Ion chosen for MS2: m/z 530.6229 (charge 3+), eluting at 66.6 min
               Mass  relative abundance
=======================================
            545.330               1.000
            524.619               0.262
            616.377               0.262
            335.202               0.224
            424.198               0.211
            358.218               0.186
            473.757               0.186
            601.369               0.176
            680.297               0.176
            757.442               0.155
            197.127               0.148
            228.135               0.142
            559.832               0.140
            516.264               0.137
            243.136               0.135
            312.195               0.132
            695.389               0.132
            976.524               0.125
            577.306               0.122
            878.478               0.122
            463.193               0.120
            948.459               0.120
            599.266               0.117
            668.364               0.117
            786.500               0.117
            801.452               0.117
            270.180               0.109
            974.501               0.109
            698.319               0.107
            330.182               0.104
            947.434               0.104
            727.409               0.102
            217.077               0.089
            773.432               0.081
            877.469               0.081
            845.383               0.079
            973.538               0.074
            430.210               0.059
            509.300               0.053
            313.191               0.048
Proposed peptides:
#1 DENLKINFAPLTSK [very likely, 90%]
Modifications: none | Share of listed intensity explained: 35% | Precursor neutral mass: 1588.847 Da | Residues whose order the peaks leave open: D1-L4, K5-I6, N7-F8, P10-K14
Peaks accounted for: 545.330 y5, 524.619 prec-H2O+++, 616.377 y6, 559.832 y10++, 312.195 PLT internal, 974.501 b8, 877.469 y8, 973.538 y9-NH3, 430.210 NFAP internal

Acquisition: The specimen is from Flavobacterium johnsoniae. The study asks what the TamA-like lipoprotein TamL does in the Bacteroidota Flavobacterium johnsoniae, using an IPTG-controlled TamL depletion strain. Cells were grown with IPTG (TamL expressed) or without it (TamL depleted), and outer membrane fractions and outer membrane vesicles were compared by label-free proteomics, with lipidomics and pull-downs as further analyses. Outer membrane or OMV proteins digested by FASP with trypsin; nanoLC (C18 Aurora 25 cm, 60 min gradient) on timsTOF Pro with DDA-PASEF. Sample details: medium: CYE medium. Proteins were cut into peptides with trypsin. For these measurements the instrument was timsTOF Pro.